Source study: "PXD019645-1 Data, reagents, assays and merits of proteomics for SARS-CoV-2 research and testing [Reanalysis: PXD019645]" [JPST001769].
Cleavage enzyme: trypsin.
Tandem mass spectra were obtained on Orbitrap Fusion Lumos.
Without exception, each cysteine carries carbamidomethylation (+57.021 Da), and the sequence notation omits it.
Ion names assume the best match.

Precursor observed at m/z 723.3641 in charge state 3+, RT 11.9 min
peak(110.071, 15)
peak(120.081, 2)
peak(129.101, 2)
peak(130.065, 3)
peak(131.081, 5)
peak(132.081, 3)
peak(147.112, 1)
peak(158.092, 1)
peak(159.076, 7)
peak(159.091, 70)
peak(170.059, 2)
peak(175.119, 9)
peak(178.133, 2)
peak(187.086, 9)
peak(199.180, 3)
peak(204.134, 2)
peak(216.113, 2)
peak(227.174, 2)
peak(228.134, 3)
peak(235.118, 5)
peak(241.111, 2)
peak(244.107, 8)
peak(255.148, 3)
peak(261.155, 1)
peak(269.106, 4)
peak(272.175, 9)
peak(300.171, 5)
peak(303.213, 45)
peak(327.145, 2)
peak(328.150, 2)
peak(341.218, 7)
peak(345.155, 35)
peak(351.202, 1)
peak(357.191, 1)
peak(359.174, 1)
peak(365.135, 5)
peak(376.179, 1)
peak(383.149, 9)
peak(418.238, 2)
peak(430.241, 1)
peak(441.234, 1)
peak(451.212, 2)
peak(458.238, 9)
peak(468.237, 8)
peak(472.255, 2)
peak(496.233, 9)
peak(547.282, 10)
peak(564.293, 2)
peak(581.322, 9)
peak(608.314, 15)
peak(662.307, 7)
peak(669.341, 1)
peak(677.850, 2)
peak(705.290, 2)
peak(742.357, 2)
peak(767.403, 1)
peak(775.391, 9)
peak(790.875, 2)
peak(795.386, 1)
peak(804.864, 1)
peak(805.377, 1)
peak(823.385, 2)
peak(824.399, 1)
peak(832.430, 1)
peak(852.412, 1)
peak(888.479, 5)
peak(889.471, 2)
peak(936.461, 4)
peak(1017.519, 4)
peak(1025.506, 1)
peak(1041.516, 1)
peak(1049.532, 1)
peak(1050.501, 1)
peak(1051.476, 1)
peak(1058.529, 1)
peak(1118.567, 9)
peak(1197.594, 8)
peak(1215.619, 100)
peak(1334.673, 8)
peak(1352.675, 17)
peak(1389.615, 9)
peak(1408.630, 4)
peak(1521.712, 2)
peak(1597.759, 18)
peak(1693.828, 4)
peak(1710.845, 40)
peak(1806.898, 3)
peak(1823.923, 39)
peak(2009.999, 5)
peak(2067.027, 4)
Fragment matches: {"y1+ +R": 175.12, "y2+ +K": 303.21, "y3+ +D": 418.24, "y4+ +E": 547.28, "y5+ +D": 662.31, "y6+ +L": 775.39, "y7+ +I": 888.48, "y8+ +E": 1017.52, "y9+ +T": 1118.57, "y10+ +P": 1215.62, "y10++": 608.31, "y11+ +H": 1352.68, "y12++ +M": 742.36, "y13+ +N": 1597.76, "y14+ +I": 1710.85, "y15+ +L": 1823.92, "y16+ +W": 2010.00, "y17+ +G": 2067.03, "b2+ +TG": 159.08, "b3+ +W": 345.16, "b4+ +L": 458.24, "y1-NH3+": 158.09, "y11-H2O+": 1334.67, "y13-NH3++": 790.88, "y14-NH3+": 1693.83, "y15-NH3+": 1806.90, "y17-NH3++": 1025.51, "b3-H2O+": 327.15, "a2+": 131.08, "a4+": 430.24, "internal-LI-CO": 199.18, "internal-GW-CO": 216.11, "internal-LI": 227.17, "internal-IN": 228.13, "internal-HP": 235.12, "internal-MH-CO": 241.11, "internal-GW": 244.11, "internal-MH": 269.11, "internal-WL-CO": 272.18, "internal-WL": 300.17, "internal-PTE": 328.15, "internal-LIN": 341.22, "internal-GWL": 357.19, "internal-INM": 359.17, "internal-NMH": 383.15, "internal-PTEI": 441.23, "internal-LINM": 472.26, "internal-INMH": 496.23, "internal-PTEILD": 669.34, "immonium H": 110.07, "immonium W": 159.09}
Putative peptide: TGWLINMHPTEILDEDKR (near certain)
Modifications: none
Theoretical neutral mass: 2167.0732 Da
Error: -1.3 ppm
Explained intensity: 84%
Cleavages seen: 17 of 17
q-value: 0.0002
Measured neutral mass: 2167.070 Da
Order not shown by the fragments: none